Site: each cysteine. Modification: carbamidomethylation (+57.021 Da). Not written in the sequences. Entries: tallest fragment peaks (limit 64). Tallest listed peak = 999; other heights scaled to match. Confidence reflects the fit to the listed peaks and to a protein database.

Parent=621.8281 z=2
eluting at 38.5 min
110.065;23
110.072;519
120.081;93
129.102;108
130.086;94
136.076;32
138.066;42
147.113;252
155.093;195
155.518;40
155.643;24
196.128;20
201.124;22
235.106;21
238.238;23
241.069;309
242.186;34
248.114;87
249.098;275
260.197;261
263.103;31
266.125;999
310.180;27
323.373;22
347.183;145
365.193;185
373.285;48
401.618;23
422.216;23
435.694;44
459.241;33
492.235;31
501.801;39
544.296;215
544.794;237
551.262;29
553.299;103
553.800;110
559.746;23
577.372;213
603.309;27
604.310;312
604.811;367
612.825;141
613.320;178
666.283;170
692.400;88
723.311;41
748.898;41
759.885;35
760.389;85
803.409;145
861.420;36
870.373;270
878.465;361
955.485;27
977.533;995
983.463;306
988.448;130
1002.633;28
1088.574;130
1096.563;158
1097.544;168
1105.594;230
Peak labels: 147.113 (y1); 260.197 (y2); 373.285 (y3); 577.372 (y5); 692.400 (y6); 878.465 (y8); 977.533 (y9); 1105.594 (y10); 553.299 (y10^2+); 266.125 (b2); 365.193 (b3); 422.216 (b4); 551.262 (b5); 666.283 (b6); 723.311 (b7); 870.373 (b8); 435.694 (b8^2+); 983.463 (b9); 492.235 (b9^2+); 129.102 (y1-H2O); 130.086 (y1-NH3); 242.186 (y2-H2O); 1088.574 (y10-NH3); 544.296 (y10-H2O^2+); 248.114 (b2-H2O); 249.098 (b2-NH3); 347.183 (b3-H2O); 612.825 (precursor-H2O^2+); 613.320 (precursor-NH3^2+); 110.072 (imm. H); 120.081 (imm. F); 544.794 (y10-H2O^2+ M+1); 553.800 (y10^2+ M+1)
Best match: HQVGEDGFLLK
Est. probability: 99%
Theoretical neutral mass: 1241.6404 Da; Error: +1.0 ppm; Precursor neutral mass: 1241.642 Da; Order not shown by the fragments: none

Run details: Sample organism: Homo sapiens. Peptide fragmentation: HCD.